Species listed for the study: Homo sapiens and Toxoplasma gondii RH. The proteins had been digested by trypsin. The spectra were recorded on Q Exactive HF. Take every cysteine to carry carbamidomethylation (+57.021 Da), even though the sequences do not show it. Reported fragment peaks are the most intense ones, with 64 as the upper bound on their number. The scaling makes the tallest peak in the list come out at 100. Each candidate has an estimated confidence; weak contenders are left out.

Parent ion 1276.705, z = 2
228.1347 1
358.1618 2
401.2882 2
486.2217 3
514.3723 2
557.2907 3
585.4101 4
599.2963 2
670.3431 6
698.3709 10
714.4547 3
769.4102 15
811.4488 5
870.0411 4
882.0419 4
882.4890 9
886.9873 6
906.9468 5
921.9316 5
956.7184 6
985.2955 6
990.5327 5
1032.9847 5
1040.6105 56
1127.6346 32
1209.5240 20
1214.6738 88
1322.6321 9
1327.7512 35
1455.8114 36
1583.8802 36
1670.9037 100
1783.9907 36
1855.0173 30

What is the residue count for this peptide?
25 residues long.

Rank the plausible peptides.
GAVEEVLALSQQISSPASAEALLLR (prob. 99%)

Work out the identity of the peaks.
b3 at 228.1347, internal VEE at 358.1618, y3 at 401.2882, b5 at 486.2217, y4 at 514.3723, y5 at 585.4101, b7 at 698.3709, y6 at 714.4547, b8 at 769.4102, b9 at 882.4890, y10 at 1040.6105, y11 at 1127.6346, y12 at 1214.6738, y13 at 1327.7512, y14 at 1455.8114, y15 at 1583.8802, y16 at 1670.9037, y17 at 1783.9907, y18 at 1855.0173

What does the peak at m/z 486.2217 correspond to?
The annotation at m/z 486.2217 is b5, which stands for the first 5 residues (GAVEE), charge 1+.

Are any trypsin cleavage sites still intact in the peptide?
No site was missed.

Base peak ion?
The ion observed at m/z 1670.9037 is y16. It represents the last 16 residues (SQQISSPASAEALLLR), charge 1+.